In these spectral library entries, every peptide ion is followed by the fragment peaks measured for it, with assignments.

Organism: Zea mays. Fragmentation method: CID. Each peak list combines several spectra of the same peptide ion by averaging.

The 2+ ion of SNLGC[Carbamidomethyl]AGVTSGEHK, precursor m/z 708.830
> (284.1644 : 23) y2
> (315.1576 : 24) b3
> (355.1498 : 5) b4-NH3
> (372.1822 : 25) b4
> (443.2091 : 13)
> (470.2295 : 16) y4
> (504.2141 : 13) a5
> (515.1878 : 17) b5-NH3
> (523.2301 : 13) y10++
> (532.2150 : 20) b5
> (551.7444 : 23) y11++
> (557.2565 : 26) y5
> (586.2227 : 15) b6-NH3
> (603.2447 : 16) b6
> (608.2844 : 55) y12++
> (640.2877 : 15) y6-H2O
> (643.2475 : 8) b7-NH3
> (654.3086 : 10)
> (658.3028 : 76) y6
> (670.7906 : 7)
> (671.2866 : 15)
> (699.8190 : 18) parent-H2O++
> (700.3080 : 33) parent-NH3++
> (757.3743 : 38) y7
> (759.3342 : 18) b8
> (796.3815 : 12) y8-H2O
> (814.3940 : 100) y8
> (867.4186 : 8) y9-H2O
> (885.4297 : 72) y9
> (1045.4572 : 32) y10
> (1084.4739 : 5) y11-H2O
> (1102.4789 : 89) y11
> (1215.5605 : 18) y12
Confidence: confident